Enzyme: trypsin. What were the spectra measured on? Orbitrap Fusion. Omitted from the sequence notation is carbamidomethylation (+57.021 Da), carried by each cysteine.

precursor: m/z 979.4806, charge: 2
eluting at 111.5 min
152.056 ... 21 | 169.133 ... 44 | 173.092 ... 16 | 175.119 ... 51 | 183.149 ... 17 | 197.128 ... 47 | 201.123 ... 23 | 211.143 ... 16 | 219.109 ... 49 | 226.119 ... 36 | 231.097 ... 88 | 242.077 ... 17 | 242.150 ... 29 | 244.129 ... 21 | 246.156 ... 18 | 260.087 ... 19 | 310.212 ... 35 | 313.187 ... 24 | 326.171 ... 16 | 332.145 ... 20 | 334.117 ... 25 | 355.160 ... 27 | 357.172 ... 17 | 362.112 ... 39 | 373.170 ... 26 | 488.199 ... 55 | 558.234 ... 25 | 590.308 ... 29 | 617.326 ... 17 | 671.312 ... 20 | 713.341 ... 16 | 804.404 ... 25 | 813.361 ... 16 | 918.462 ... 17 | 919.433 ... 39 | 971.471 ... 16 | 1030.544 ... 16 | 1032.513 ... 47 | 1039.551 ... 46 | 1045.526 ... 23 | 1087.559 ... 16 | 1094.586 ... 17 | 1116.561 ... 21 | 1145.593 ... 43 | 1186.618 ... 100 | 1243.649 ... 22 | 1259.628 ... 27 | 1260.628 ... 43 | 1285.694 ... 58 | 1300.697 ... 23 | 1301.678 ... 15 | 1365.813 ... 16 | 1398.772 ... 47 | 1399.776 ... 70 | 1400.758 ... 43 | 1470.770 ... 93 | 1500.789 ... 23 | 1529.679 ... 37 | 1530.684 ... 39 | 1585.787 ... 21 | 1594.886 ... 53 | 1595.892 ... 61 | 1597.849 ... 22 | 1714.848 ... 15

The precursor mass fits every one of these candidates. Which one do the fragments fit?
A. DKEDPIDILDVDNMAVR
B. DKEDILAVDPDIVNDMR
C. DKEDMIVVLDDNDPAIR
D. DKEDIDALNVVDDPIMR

Candidate A: DKEDPIDILDVDNMAVR.

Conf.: 99%
Peak identities: 175.119 = y1, 226.119 = b2-18, 244.129 = b2, 326.171 = int(DPI), 355.160 = b3-18, 373.170 = b3, 488.199 = b4, 590.308 = y5, 804.404 = y7, 813.361 = b7, 919.433 = y8, 1032.513 = y9, 1145.593 = y10, 1260.628 = y11, 1470.770 = y13, 1585.787 = y14, 1714.848 = y15
Further peaks fit a co-eluting peptide: SGGCPVLVFGIRPGNITPD [z=2] - 231.097 = y2, 332.145 = y3, 362.112 = b4, 558.234 = b6, 1039.551 = y10, 1087.559 = b11, 1186.618 = y11, 1285.694 = y12, 1398.772 = y13, 1594.886 = y15